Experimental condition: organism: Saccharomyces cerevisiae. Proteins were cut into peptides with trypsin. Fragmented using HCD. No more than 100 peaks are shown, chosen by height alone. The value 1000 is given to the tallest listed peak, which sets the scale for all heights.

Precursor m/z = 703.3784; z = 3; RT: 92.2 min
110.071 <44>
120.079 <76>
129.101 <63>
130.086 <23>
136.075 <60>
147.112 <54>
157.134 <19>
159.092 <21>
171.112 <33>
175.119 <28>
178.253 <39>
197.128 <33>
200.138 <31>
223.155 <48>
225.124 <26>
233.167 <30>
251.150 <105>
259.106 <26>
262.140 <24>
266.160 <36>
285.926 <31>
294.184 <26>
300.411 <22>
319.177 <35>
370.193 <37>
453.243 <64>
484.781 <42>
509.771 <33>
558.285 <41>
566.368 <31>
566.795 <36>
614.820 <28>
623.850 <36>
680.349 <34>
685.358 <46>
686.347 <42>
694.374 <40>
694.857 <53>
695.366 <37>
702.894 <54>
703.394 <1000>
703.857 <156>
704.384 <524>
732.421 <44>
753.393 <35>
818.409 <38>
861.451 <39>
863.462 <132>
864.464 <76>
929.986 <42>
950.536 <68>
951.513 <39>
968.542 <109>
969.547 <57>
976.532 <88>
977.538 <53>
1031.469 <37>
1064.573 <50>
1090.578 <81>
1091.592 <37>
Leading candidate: HLHKPYEINLMEELTLK (confident)
PTMs: none
Intensity explained: 28%
Bonds covered: 8 of 16
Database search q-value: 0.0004
Observed mass: 2107.113 Da
Peak annotations: 110.071 is H immonium, 129.101 is y1-H2O, 130.086 is y1-NH3, 136.075 is Y immonium, 147.112 is y1, 223.155 is a2, 251.150 is b2, 266.160 is internal HK, 370.193 is b3-H2O, 453.243 is b7++, 509.771 is b8++, 558.285 is b9-NH3++, 566.795 is b9++, 614.820 is b10-NH3++, 680.349 is b11-NH3++, 732.421 is y6, 753.393 is b12++, 863.462 is y7, 864.464 is y7 isotope, 976.532 is y8, 977.538 is y8 isotope, 1090.578 is y9